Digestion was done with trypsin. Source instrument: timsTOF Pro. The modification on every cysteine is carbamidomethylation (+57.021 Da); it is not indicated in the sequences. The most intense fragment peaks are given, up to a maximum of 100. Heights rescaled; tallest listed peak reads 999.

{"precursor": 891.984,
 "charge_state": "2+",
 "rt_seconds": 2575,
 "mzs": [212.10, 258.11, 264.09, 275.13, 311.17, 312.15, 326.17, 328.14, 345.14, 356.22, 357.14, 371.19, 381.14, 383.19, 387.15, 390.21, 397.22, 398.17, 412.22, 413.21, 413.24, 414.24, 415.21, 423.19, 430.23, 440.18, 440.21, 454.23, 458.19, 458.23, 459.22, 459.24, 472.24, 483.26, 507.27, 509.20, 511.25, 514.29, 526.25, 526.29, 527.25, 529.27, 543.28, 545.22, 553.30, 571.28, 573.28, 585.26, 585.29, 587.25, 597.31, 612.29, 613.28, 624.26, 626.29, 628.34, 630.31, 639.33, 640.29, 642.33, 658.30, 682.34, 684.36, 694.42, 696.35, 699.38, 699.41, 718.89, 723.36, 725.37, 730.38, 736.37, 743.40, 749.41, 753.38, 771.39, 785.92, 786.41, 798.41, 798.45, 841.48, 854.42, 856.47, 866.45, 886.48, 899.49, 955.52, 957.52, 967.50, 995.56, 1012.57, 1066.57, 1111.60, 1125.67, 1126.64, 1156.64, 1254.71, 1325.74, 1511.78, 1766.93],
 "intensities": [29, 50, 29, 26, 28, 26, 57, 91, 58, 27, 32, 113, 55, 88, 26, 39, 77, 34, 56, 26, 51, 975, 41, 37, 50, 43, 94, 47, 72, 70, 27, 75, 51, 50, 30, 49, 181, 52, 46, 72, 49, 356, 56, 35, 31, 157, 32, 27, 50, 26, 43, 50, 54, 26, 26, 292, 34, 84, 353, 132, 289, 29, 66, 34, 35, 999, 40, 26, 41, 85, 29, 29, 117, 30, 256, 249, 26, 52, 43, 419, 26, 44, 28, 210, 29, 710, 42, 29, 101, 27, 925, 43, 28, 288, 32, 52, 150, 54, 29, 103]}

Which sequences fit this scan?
{"SIAGEAEILTVAVDPAAR": "confident, 99%"}

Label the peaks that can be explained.
311.17: b4-18, 312.15: internal VDP, 356.22: internal EIL, 371.19: internal IAGE, 383.19: internal AVDP, 387.15: internal GEAE, 397.22: y4-17, 414.24: y4, 430.23: a5, 440.21: b5-18, 458.23: b5, 511.25: b6-18, 529.27: y5, 628.34: y6, 630.31: a7, 640.29: b7-18, 658.30: b7, 699.38: y7, 718.89: y14-18^2, 743.40: a8, 753.38: b8-18, 771.39: b8, 798.45: y8, 866.45: b9-18, 899.49: y9, 967.50: b10-18, 995.56: y10-17, 1012.57: y10, 1066.57: b11-18, 1125.67: y11, 1254.71: b13, 1325.74: y13, 1511.78: y15